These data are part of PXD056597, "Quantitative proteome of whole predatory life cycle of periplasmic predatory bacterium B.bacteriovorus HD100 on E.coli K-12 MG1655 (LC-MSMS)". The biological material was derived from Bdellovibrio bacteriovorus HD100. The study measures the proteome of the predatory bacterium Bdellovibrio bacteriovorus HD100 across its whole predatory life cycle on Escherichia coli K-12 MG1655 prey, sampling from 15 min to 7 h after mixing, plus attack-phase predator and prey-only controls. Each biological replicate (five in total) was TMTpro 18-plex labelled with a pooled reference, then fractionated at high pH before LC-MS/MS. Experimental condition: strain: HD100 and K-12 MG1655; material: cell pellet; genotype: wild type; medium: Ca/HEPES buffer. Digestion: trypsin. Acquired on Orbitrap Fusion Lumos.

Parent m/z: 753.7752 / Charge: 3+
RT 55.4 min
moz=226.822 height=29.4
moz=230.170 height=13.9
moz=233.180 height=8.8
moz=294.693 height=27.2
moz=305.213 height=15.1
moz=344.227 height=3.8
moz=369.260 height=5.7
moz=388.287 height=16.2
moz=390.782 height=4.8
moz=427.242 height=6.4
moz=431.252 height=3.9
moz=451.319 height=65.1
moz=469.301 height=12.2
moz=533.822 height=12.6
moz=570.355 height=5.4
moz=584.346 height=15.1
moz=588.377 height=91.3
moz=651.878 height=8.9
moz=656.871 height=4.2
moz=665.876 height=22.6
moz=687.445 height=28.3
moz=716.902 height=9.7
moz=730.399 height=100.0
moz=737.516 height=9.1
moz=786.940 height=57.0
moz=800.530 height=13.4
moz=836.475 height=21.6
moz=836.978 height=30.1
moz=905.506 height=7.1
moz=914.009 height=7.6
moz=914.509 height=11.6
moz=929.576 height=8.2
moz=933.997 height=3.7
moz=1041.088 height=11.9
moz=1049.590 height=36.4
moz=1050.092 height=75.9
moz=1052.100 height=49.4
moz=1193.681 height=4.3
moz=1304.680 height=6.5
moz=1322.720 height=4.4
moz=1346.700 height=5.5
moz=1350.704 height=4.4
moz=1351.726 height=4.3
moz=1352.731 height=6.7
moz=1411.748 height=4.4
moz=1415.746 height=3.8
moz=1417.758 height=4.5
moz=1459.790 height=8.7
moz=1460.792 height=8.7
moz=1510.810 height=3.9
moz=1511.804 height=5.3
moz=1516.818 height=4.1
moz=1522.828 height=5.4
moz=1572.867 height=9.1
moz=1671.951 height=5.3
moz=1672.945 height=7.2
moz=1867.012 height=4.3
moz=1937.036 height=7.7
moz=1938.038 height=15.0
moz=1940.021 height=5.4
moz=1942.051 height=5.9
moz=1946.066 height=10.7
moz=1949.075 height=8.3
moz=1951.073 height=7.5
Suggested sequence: [+304.2071]-K[+304.2071]AEETYELVHK[+304.2071]
Estimated probability: 0.99
Also possible: none found
Elemental formula: C84[13C]21H170N18[15N]6O29; Theoretical neutral mass: 2258.3092 Da; Intensity explained: 58%; Backbone bonds with an ion: 9 of 10; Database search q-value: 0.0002; From protein: ABC-type organic solvent resistance transport system substrate-bindin protein (Bd3803, Q6MGW6); Neutral mass: 2258.304 Da
Peak assignments:
294.693,y2²⁺
305.213,intact tag
344.227,y3²⁺
369.260,b1²⁺
451.319,y1
469.301,b3²⁺
533.822,b4²⁺
584.346,b5²⁺
588.377,y2
656.871,b6-H2O²⁺
665.876,b6²⁺
687.445,y3
730.399,b7²⁺
737.516,b1
786.940,b8²⁺
800.530,y4
836.475,b9²⁺
836.978,b9²⁺ isotope
929.576,y5
1193.681,y7
1322.720,y8
1459.790,b7
1460.792,b7 isotope
1572.867,b8
1671.951,b9
1672.945,b9 isotope